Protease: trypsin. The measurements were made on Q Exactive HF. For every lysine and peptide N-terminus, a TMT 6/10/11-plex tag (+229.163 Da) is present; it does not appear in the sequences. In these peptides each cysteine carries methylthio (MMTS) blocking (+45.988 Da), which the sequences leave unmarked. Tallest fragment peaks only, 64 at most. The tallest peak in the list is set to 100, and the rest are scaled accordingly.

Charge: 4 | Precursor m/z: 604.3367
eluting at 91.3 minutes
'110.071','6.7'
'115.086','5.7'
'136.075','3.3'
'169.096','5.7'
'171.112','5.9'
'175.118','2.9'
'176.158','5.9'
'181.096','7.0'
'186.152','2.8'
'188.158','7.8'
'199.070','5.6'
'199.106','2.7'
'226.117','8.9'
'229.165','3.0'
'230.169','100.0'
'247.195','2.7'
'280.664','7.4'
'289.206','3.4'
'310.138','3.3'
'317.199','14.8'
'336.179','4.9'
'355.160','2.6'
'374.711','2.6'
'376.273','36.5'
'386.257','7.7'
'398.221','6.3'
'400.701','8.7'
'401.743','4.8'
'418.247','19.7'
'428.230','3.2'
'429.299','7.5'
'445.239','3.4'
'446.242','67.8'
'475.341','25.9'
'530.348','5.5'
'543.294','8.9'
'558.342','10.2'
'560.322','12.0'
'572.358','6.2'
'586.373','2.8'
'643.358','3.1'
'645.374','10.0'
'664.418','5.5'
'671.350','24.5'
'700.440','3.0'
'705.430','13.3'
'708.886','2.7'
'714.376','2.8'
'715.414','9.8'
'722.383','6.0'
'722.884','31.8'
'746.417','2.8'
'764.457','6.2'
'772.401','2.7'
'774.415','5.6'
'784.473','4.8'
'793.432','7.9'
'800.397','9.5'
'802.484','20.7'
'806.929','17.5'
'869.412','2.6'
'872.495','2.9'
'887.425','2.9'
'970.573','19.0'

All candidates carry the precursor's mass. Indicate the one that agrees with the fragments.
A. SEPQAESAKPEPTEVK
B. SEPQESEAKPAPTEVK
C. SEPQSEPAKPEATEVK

Final answer: B, SEPQESEAKPAPTEVK. The b and y ion matches total 11 for A, 17 for B and 10 for C.

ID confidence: high
Fragment annotation:
376.27  y1
475.34  y2
705.43  y4
802.48  y5
401.74  y5++
970.57  y7
664.42  y8++
764.46  y10++
872.50  y12++
317.20  b1
446.24  b2
543.29  b3
671.35  b4
800.40  b5
887.43  b6
722.88  b9++
806.93  b11++
586.37  y3-H2O
784.47  y5-H2O
428.23  b2-H2O
869.41  b6-H2O
714.38  b9-NH3++
289.21  a1
418.25  a2
643.36  a4
772.40  a5
169.10  internal PA
171.11  internal PT-CO
181.10  internal PT-H2O
199.11  internal PT
226.12  internal PQ
355.16  internal EPQ
429.30  internal AK
558.34  internal EAK
645.37  internal SEAK
230.17  intact tag